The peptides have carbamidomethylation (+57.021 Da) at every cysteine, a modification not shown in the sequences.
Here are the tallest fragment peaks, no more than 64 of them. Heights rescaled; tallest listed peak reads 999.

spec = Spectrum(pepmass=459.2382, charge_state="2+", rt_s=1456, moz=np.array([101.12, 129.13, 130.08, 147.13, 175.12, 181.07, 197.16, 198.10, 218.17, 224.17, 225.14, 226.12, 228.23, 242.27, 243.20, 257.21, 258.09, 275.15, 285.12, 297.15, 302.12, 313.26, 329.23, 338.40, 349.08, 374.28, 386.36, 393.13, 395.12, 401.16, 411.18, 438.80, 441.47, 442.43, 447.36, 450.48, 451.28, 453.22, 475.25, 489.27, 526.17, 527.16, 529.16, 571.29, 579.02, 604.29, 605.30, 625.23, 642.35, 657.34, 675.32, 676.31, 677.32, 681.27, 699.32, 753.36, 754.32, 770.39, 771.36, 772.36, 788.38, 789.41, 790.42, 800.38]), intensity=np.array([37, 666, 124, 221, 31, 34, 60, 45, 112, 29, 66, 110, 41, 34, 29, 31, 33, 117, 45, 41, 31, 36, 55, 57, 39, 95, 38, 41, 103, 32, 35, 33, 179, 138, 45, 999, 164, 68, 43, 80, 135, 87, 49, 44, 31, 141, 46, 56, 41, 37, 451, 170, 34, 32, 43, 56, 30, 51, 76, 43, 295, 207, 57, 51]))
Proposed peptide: QNADDVKK - secure, 99%
Mods: none | Molecular formula: C37H64N12O15 | Calculated mass: 916.4614 Da | Precursor error: +0.5 ppm | Intensity explained: 62% | Backbone bonds with an ion: 7 of 7 | Protein: Laminin subunit beta-1 (Lamb1, P02469) | Location: 1681-1688 | Organism: Mus musculus | Neutral mass: 916.462 Da
Fragment ions:
m/z 101.12: a1
m/z 129.13: y1-H2O
m/z 147.13: y1
m/z 225.14: b2-H2O
m/z 226.12: b2-NH3
m/z 257.21: y2-H2O
m/z 275.15: y2
m/z 297.15: b3-NH3
m/z 374.28: y3
m/z 395.12: y7(2+)
m/z 401.16: a4
m/z 411.18: b4-H2O
m/z 450.48: precursor-H2O(2+)
m/z 489.27: y4
m/z 526.17: b5-H2O
m/z 604.29: y5
m/z 605.30: y5 iso1
m/z 625.23: b6-H2O
m/z 657.34: y6-H2O
m/z 675.32: y6
m/z 676.31: y6 iso1
m/z 753.36: b7-H2O
m/z 789.41: y7
m/z 790.42: y7 iso1

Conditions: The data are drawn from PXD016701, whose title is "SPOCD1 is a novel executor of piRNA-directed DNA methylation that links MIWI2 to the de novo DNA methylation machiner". The sample originates from Mus musculus. Conditions of this sample: material: foetal testis; time: embryonic day 16.5; genotype: Spocd1 HA-tagged (Spocd1HA/+); treatment: benzonase; extract: anti-HA immunoprecipitation. The protease here was trypsin. Instrument: Orbitrap Fusion Lumos; fragmentation: HCD. Fragment m/z values are accurate only to about 0.5.